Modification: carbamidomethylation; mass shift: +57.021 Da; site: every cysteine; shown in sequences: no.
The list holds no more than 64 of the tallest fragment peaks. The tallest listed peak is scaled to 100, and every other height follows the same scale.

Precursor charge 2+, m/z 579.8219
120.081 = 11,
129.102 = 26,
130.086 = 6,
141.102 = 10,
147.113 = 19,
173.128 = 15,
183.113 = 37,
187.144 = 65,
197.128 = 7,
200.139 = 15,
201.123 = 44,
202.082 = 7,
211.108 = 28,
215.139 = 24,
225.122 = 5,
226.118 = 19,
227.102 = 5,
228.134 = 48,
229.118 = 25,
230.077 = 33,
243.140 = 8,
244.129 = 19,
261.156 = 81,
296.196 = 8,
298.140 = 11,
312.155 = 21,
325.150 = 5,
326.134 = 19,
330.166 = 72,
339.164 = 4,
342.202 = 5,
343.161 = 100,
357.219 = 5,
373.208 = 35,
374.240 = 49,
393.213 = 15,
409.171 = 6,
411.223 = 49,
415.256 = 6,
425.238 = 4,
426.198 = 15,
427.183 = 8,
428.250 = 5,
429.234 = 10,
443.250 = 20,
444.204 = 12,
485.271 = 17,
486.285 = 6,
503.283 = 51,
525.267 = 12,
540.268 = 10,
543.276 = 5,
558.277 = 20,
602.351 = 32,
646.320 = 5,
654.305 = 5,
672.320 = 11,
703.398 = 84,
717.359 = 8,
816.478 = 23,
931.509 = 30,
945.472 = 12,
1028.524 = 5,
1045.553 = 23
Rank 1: INDITVEINK (very strong, 99%)
Mods: none; Matched intensity: 77%
Fragment assignments:
147.113,y1
261.156,y2
374.240,y3
503.283,y4
602.351,y5
703.398,y6
816.478,y7
931.509,y8
1045.553,y9
228.134,b2
343.161,b3
129.102,y1-H2O
130.086,y1-NH3
244.129,y2-NH3
485.271,y4-H2O
1028.524,y9-NH3
211.108,b2-NH3
325.150,b3-H2O
326.134,b3-NH3
540.268,b5-NH3
200.139,a2
173.128,int(TV-CO)
183.113,int(TV-H2O)
187.144,int(IT-CO)
197.128,int(IT-H2O)
201.123,int(TV)
202.082,int(ND-CO)
215.139,int(IT)
229.118,int(DI)
230.077,int(ND)
312.155,int(DIT-H2O)
330.166,int(DIT)
342.202,int(VEI)
429.234,int(DITV)
443.250,int(ITVE)

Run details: Recorded for this sample: run type: standard. The spectra were recorded with HCD fragmentation. Material: synthetic peptides.